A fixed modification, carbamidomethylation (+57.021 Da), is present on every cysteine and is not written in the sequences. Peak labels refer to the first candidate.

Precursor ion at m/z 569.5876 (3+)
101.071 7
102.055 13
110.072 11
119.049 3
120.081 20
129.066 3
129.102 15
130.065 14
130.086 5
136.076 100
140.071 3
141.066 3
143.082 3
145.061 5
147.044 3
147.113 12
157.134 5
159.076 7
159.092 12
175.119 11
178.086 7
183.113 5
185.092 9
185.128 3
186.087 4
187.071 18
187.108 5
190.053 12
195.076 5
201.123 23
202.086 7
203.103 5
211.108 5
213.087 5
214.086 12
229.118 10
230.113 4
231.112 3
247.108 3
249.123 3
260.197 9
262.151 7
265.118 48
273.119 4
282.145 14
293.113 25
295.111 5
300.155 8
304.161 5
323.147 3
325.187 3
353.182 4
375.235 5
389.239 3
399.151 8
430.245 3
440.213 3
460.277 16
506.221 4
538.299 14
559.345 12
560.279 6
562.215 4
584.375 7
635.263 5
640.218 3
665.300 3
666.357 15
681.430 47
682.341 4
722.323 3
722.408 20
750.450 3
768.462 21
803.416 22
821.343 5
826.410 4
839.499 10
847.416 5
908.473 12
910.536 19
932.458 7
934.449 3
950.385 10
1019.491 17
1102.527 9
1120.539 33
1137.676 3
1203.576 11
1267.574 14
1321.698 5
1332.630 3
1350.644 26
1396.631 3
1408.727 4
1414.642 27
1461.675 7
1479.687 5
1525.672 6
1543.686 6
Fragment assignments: 175.12 y1 | 262.15 y2 | 375.24 y3 | 538.30 y4 | 666.36 y5 | 803.42 y6 | 932.46 y7 | 1019.49 y8 | 1120.54 y9 | 1267.57 y10 | 1414.64 y11 | 1543.69 y12 | 293.11 b2 | 1102.53 y9-H2O | 1203.58 y10-CH4SO | 1350.64 y11-CH4SO | 1396.63 y11-H2O | 1479.69 y12-CH4SO | 1525.67 y12-H2O | 265.12 a2 | 101.07 Q immonium | 102.06 E immonium | 110.07 H immonium | 120.08 F immonium | 136.08 Y immonium
Match: YEFM[+15.9949]TSEHQYISR
Confidence: very strong
Chemical formula: C75H107N19O25S; Theoretical neutral mass: 1705.7406 Da; Precursor error: +0.2 ppm; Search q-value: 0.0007; Neutral mass: 1705.741 Da; Order not fixed by the main ion series: none

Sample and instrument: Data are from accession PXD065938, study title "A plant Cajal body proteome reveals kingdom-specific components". Sample species: Nicotiana benthamiana. Conditions of this sample: material: leaf; extract: streptavidin-enriched biotinylated proteins; treatment: biotin labelling; method: Q Exactive HF, top7; pooled peak list. The proteins had been digested by trypsin. Fragments with a clear isotope pattern were recalculated as singly charged ions.